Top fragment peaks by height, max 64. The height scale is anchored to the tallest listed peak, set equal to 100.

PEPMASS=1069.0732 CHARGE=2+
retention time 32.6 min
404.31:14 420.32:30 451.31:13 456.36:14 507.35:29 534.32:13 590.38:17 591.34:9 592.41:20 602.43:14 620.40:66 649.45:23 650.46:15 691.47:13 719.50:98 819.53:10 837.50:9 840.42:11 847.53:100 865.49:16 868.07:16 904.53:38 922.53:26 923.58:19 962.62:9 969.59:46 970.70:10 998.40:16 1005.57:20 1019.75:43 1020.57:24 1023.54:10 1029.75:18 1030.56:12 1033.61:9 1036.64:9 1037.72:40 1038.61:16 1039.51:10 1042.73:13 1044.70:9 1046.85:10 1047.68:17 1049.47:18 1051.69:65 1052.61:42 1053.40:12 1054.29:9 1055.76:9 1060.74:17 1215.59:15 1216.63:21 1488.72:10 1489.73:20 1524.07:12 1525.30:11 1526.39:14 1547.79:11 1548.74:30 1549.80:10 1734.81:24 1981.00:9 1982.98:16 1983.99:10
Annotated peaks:
mz,ion
847.53,y(5)-H2O
1037.72,y(7)
904.53,y(6)-H2O
922.53,y(6)
649.45,y(3)
923.58,y(6) isotope
590.38,b(2)
1038.61,y(7) isotope
865.49,y(5)
1215.59,b(8)
404.31,b(1)
534.32,y(2)-H2O
451.31,y(1)
1547.79,y(12)
1488.72,b(11)
What it could be: {"[TMTpro]-VWPNVEADGSEPTK[TMTpro]": "high, 99%"}
Modifications: a TMTpro tag on the N-terminus and a TMTpro tag on K14 | Calculated mass: 2136.1348 Da | Intensity explained: 27% | Protein's organism: Homo sapiens | Measured neutral mass: 2136.132 Da

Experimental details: The sample was prepared from Homo sapiens. Sample conditions: strain: HEK293T; material: cultured cells; extract: AHA-labelled newly synthesized proteins, streptavidin enrichment. Proteins were proteolysed with trypsin. MS2 spectra: CID, acquired on Orbitrap Fusion Lumos. MS2 resolution: low (0.5 m/z tolerance).